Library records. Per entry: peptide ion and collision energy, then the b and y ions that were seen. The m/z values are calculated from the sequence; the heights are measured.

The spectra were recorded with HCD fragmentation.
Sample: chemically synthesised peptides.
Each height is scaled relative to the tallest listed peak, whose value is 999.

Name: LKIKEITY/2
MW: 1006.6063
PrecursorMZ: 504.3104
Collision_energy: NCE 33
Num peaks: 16
182.081 999 y(1)+
242.186 400 b(2)+
283.129 500 y(2)+
355.270 130 b(3)+
363.250 20 b(6)++
396.213 10 y(3)+
413.773 90 b(7)++
447.768 220 y(7)++
483.365 40 b(4)+
525.255 20 y(4)+
612.408 170 b(5)+
653.350 220 y(5)+
725.492 180 b(6)+
766.435 519 y(6)+
826.540 170 b(7)+
894.529 110 y(7)+

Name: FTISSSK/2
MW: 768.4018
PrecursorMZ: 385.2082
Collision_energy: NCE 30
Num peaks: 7
147.113 180 y(1)+
234.145 340 y(2)+
249.123 240 b(2)+
321.177 400 y(3)+
408.209 959 y(4)+
521.293 999 y(5)+
622.341 789 y(6)+

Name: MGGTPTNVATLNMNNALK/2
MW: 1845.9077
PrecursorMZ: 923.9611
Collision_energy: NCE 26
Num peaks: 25
147.113 80 y(1)+
246.091 80 b(3)+
260.197 60 y(2)+
331.234 30 y(3)+
347.138 180 b(4)+
445.277 30 y(4)+
545.239 30 b(6)+
559.320 60 y(5)+
659.282 20 b(7)+
690.360 90 y(6)+
750.896 999 y(14)++
758.350 170 b(8)+
801.419 70 y(15)++
804.403 280 y(7)+
829.387 80 b(9)+
829.930 50 y(16)++
917.487 180 y(8)+
930.435 50 b(10)+
1018.535 390 y(9)+
1043.519 50 b(11)+
1089.572 879 y(10)+
1188.641 200 y(11)+
1302.683 120 y(12)+
1403.731 30 y(13)+
1500.784 310 y(14)+

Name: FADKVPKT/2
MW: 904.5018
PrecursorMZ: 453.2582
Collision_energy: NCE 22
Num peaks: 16
120.066 180 y(1)+
219.113 539 b(2)+
248.160 60 y(2)+
286.692 20 y(5)++
334.140 140 b(3)+
344.205 140 y(6)++
345.213 490 y(3)+
379.724 220 y(7)++
393.729 999 b(7)++
462.235 210 b(4)+
561.303 470 b(5)+
572.377 110 y(5)+
658.356 150 b(6)+
687.404 849 y(6)+
758.441 330 y(7)+
786.451 70 b(7)+